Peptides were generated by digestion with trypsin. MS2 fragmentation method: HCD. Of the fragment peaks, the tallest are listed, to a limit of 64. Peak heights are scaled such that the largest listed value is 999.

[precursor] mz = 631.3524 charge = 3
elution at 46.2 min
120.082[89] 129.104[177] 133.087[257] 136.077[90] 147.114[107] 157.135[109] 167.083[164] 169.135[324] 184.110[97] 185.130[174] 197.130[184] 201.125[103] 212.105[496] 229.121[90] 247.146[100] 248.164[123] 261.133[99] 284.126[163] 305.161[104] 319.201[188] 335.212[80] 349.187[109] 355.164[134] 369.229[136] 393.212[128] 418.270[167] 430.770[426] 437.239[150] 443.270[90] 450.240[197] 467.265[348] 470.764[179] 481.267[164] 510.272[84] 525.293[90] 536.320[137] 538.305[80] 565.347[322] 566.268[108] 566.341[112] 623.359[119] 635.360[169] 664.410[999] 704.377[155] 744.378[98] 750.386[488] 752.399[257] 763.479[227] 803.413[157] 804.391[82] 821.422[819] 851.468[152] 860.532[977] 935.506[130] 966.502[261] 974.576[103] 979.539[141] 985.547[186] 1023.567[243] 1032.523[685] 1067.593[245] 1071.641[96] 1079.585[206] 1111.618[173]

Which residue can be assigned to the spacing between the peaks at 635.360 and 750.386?
A difference of 115.026 is observed; it matches aspartate (D), residue mass 115.027.

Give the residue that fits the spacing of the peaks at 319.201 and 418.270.
Peak-to-peak difference 99.069; matches valine (V), residue mass 99.068.

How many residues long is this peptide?
It has 18 residues.

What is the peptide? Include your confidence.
{"(pyro)-QKLNPADAPNPVVFVATK": "99%"}

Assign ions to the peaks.
147.114  y1
248.164  y2
319.201  y3
418.270  y4
664.410  y6
763.479  y7
860.532  y8
430.770  y8^2
974.576  y9
536.320  y10^2
467.265  b4
635.360  b6
750.386  b7
821.422  b8
1032.523  b10
129.104  y1-18
201.125  y4-17^2
335.212  b3-18
450.240  b4-17
803.413  b8-18
804.391  b8-17
169.135  int PV-28
184.110  int NP-28
197.130  int PV
212.105  int NP
247.146  int VF
284.126  int PAD
355.164  int PADA
443.270  int PVVF
120.082  Imm-F

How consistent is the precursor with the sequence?
The calculated m/z is 631.3474, so the error is +7.9 ppm.

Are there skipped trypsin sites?
1 missed, following K2.